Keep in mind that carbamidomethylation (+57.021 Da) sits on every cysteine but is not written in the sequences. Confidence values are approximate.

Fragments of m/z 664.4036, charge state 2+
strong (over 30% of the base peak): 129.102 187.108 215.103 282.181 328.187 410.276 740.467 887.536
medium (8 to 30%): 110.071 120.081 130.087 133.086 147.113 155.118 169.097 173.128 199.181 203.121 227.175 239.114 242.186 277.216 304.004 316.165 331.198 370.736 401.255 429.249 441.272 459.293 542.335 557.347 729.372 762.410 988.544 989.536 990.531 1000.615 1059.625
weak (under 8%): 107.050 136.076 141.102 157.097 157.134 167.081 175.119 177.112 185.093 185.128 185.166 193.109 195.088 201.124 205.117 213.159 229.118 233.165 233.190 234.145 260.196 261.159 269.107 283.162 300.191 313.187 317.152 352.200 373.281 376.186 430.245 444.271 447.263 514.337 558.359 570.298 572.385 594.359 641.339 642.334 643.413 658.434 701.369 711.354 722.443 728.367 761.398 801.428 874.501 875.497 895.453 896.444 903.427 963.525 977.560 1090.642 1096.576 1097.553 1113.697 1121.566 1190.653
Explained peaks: {"147.113": "y1", "234.145": "y2", "331.198": "y3", "459.293": "y4", "643.413": "y6", "740.467": "y7", "370.736": "y7++", "887.536": "y8", "444.271": "y8++", "1000.615": "y9", "1113.697": "y10", "215.103": "b2", "328.187": "b3", "441.272": "b4", "129.102": "y1-H2O", "130.087": "y1-NH3", "313.187": "y3-H2O", "187.108": "a2", "300.191": "a3", "141.102": "internal PA-CO", "157.097": "internal PS-CO", "157.134": "internal AL-CO", "167.081": "internal PS-H2O", "169.097": "internal PA", "185.093": "internal PS", "185.128": "internal AL", "185.166": "internal VI-CO", "199.181": "internal IL-CO", "213.159": "internal VI", "227.175": "internal IL", "233.165": "internal LF-CO", "242.186": "internal LK", "261.159": "internal LF", "282.181": "internal PAL", "316.165": "internal FPA", "410.276": "internal PALK", "429.249": "internal LFPA", "594.359": "internal PALKPS", "120.081": "imm(F)"}
Shortlist: {"DVILFPALKPSK": "99%"}
Elemental formula: C64H106N14O16
Mass error: +1.1 ppm
Share of listed intensity explained: 66%
Bond coverage: 9 of 11
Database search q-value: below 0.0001
Source protein: Lysine--tRNA ligase (lysS, A0AAI8MIZ1)
Taxon: Helicobacter cinaedi
Measured neutral mass: 1326.793 Da

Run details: Species sampled: Helicobacter cinaedi CCUG 18818 = ATCC BAA-847. Experimental condition: strain: ATCC BAA-847. Proteins were subjected to digestion with trypsin. Acquisition instrument: Q Exactive HF.